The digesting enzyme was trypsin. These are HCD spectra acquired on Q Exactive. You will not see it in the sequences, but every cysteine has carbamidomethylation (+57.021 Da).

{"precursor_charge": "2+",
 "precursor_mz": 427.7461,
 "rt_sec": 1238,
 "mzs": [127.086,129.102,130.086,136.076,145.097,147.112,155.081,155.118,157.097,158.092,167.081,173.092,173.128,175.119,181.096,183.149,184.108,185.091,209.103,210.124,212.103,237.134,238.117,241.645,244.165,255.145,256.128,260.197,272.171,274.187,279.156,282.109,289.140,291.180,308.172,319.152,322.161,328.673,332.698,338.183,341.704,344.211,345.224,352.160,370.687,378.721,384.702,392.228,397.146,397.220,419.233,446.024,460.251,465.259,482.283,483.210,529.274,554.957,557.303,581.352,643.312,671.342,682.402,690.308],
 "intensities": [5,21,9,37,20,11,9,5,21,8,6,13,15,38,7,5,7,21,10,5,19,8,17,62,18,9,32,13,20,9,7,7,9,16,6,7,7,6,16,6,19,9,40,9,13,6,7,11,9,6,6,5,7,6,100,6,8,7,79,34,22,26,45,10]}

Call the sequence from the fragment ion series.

The 2+ precursor ion, m/z 427.7461, has neutral mass 853.478 Da.

Start at 19.018 (water plus a proton) and follow the y series from the C-terminus:
y1 175.119: +156.101 = R
y2 274.187: +99.068 = V
y3 345.224: +71.037 = A
y4 482.283: +137.059 = H
y5 581.352: +99.069 = V
y6 682.402: +101.050 = T
Delta mass, final y ion to intact peptide (MH+): 172.08 = possibly A + T

Reading, N- to C-terminus: <172.08>TVHAVR (unresolved stretches are given as masses).

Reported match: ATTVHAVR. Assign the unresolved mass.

172.08: AT, 172.085 by calculation
Whole peptide: calculated 853.477 Da, measured 853.478.

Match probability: 99%
Interpreted peaks: y1 at 175.119, y2 at 274.187, y3 at 345.224, y4 at 482.283, y4^2 at 241.645, y5 at 581.352, y5^2 at 291.180, y6 at 682.402, y6^2 at 341.704, y7^2 at 392.228, b2 at 173.092, y1-17 at 158.092, y4-17 at 465.259, y6-18^2 at 332.698, b2-18 at 155.081, b3-18 at 256.128, a2 at 145.097, p-17^2 at 419.233, internal HA at 209.103, internal VH at 237.134, internal VHA at 308.172, internal TVH at 338.183